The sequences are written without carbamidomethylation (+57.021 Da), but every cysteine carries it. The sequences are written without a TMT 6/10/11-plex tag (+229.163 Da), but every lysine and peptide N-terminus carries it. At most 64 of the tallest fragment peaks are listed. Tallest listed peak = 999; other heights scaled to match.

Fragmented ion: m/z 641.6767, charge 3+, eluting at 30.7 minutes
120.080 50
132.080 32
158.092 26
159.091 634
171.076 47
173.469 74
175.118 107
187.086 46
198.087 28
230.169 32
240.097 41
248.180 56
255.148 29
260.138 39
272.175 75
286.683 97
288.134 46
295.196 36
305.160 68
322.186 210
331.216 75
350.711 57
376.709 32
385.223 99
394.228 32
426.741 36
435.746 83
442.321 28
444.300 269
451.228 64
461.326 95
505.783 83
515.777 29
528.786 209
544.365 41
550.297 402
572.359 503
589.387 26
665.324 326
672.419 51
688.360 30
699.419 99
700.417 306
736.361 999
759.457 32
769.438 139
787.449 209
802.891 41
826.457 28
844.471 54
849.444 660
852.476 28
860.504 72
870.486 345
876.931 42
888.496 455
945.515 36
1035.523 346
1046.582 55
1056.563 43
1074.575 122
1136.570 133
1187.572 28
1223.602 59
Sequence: TLQQSTWIADVEFR (prob. 99%)
Theoretical neutral mass: 1922.0101 Da; Explained intensity: 80%; Bonds covered: 13 of 13; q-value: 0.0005; Protein: L-type lectin-like domain-containing protein (CTHT_0024750, G0S5M0); Organism: Chaetomium thermophilum; Residues whose order the peaks leave open: none
Peak identities:
  175.118 y1 +R
  322.186 y2 +F
  451.228 y3 +E
  550.297 y4 +V
  665.324 y5 +D
  736.361 y6 +A
  849.444 y7 +I
  1035.523 y8 +W
  1136.570 y9 +T
  1223.602 y10 +S
  331.216 b1 +T
  444.300 b2 +L
  572.359 b3 +Q
  700.417 b4 +Q
  787.449 b5 +S
  888.496 b6 +T
  1074.575 b7 +W
  158.092 y1-NH3
  305.160 y2-NH3
  769.438 b5-H2O
  870.486 b6-H2O
  1056.563 b7-H2O
  544.365 a3
  672.419 a4
  759.457 a5
  860.504 a6
  1046.582 a7
  260.138 internal TW-CO
  288.134 internal TW
  120.080 Imm-F
  159.091 Imm-W
  230.169 intact tag

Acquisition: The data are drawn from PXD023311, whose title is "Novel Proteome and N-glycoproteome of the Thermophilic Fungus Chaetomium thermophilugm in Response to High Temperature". Species of origin: Thermochaetoides thermophila. Sample conditions: strain: CGMCC 3.17990; material: mycelium; medium: CCM medium; time: 3 days growth; temperature: 30, 50 and 55 °C mixed in one TMT set; fraction: 5. The digest was prepared with trypsin. Tandem mass spectra were obtained on Q Exactive Plus by means of HCD fragmentation.